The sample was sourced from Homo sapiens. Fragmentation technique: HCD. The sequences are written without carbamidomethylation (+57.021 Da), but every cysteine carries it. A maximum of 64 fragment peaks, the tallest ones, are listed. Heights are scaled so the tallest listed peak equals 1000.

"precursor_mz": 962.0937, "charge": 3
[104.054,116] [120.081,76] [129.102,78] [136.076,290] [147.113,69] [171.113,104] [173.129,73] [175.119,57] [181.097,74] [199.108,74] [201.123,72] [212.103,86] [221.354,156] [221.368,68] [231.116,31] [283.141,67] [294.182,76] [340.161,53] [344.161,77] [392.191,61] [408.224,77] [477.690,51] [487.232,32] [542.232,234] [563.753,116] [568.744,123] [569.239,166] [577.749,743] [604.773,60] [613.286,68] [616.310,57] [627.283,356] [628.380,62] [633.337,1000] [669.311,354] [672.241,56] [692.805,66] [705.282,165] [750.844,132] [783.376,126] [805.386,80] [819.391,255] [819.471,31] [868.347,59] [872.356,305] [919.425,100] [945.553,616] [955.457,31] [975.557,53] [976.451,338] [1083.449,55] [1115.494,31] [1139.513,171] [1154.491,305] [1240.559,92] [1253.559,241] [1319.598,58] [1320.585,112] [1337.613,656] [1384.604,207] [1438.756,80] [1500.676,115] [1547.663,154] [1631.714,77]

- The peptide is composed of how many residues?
  27 residues long.

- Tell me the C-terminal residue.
  Residue: lysine (K).

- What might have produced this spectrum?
  SLGMGHSSDPNAVMYPTYGNGDPQNFK
Confidence in the match: 99%
Other possibilities: none in contention

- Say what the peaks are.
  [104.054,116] [imm. M] [120.081,76] [imm. F] [129.102,78] [y1-H2O] [136.076,290] [imm. Y] [147.113,69] [y1] [171.113,104] [LG internal] [173.129,73] [a2] [175.119,57] [none] [181.097,74] [PT-H2O internal] [199.108,74] [PT internal] [201.123,72] [b2] [212.103,86] [PN internal] [221.354,156] [none] [221.368,68] [none] [231.116,31] [VM internal] [283.141,67] [PNA internal] [294.182,76] [y2] [340.161,53] [PQN internal] [344.161,77] [none] [392.191,61] [none] [408.224,77] [y3] [477.690,51] [none] [487.232,32] [PQNF internal] [542.232,234] [b11 2+] [563.753,116] [none] [568.744,123] [b12-H2O 2+] [569.239,166] [b12-NH3 2+] [577.749,743] [b12 2+] [604.773,60] [none] [613.286,68] [none] [616.310,57] [y5-NH3] [627.283,356] [b13 2+] [628.380,62] [none] [633.337,1000] [y5] [669.311,354] [y12 2+] [672.241,56] [none] [692.805,66] [b14 2+] [705.282,165] [none] [750.844,132] [y13 2+] [783.376,126] [none] [805.386,80] [y7] [819.391,255] [none] [819.471,31] [none] [868.347,59] [none] [872.356,305] [b9] [919.425,100] [y8] [945.553,616] [none] [955.457,31] [none] [975.557,53] [none] [976.451,338] [y9] [1083.449,55] [b11] [1115.494,31] [none] [1139.513,171] [y10] [1154.491,305] [b12] [1240.559,92] [y11] [1253.559,241] [b13] [1319.598,58] [y12-H2O] [1320.585,112] [y12-NH3] [1337.613,656] [y12] [1384.604,207] [b14] [1438.756,80] [none] [1500.676,115] [y13] [1547.663,154] [b15] [1631.714,77] [y14]

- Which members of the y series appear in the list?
  y1, y2, y3, y5, y7, y8, y9, y10, y11, y12, y13 and y14.